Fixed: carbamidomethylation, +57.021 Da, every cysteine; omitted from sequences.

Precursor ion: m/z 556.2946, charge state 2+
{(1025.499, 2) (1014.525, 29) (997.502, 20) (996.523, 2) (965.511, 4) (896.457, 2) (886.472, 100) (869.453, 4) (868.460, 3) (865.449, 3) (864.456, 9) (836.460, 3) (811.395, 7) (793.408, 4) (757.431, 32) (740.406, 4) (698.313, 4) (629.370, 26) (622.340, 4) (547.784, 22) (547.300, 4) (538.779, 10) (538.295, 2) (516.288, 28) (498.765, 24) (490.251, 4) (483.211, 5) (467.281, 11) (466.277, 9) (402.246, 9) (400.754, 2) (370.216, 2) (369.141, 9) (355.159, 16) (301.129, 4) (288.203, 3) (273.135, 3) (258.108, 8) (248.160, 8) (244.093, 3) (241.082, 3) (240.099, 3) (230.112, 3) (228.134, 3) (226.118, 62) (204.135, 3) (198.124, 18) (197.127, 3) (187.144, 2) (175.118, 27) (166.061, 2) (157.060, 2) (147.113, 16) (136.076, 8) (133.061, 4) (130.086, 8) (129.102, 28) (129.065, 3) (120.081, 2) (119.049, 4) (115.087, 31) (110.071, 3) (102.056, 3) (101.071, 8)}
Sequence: PQEQLNNIR
Confidence: 99%
Modified residues: none
Monoisotopic mass: 1110.5782 Da
Precursor error: -3.2 ppm
Backbone bonds with an ion: 8 of 8
Protein: Alpha-actinin A (abpA, P05095)
Protein's organism: Dictyostelium discoideum
Precursor neutral mass: 1110.575 Da
Order not shown by the fragments: none
Assignments:
  101.071 imm. Q
  102.056 imm. E
  175.118 y1
  198.124 a2
  226.118 b2
  228.134 int. LN
  230.112 int. QE-CO
  240.099 int. QE-H2O
  258.108 int. QE
  288.203 y2
  355.159 b3
  402.246 y3
  498.765 y8-H2O^2+
  516.288 y4
  547.784 prec-NH3^2+
  629.370 y5
  740.406 y6-NH3
  757.431 y6
  868.460 y7-H2O
  869.453 y7-NH3
  886.472 y7
  996.523 y8-H2O
  997.502 y8-NH3
  1014.525 y8

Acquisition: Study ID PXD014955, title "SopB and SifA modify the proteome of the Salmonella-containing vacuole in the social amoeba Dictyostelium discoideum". Organisms in this study: Dictyostelium discoideum and Salmonella enterica subsp. enterica serovar Typhimurium str. 14028S. Experimental condition: fraction: gel slice 3. The digest was prepared with trypsin. Recorded with HCD fragmentation (instrument: Q Exactive).